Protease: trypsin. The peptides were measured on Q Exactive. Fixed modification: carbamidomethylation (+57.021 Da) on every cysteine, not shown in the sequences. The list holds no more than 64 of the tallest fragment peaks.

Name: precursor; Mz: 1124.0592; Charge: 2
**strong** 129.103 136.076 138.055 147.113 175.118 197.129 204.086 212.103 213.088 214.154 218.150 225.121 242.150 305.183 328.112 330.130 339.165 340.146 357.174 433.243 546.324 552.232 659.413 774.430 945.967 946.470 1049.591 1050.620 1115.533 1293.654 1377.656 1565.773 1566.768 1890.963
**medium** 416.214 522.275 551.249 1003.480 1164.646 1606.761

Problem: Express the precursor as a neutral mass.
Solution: First m/z − 1.00728, then × 2: 2246.104 Da.

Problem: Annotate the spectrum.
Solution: y1 (147.11) | y2 (218.15) | y3 (305.18) | y4 (433.24) | y5 (546.32) | y6 (659.41) | y7 (774.43) | y9 (1049.59) | y10 (1164.65) | y11 (1293.65) | y14 (1565.77) | y17 (1890.96) | y17 2+ (945.97) | y18 2+ (1003.48) | b2 (242.15) | b3 (357.17) | y1-H2O (129.10) | y4-NH3 (416.21) | b2-NH3 (225.12) | b3-H2O (339.17) | b3-NH3 (340.15) | b5-H2O (551.25) | b5-NH3 (552.23) | a2 (214.15) | parent-NH3 2+ (1115.53) | int. DP (213.09) | int. DPD (328.11) | y17 2+ iso1 (946.47) | y14 iso1 (1566.77)

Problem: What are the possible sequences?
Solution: QIDPDLGSQEDFKDLLQSAK
Reliability: 0.99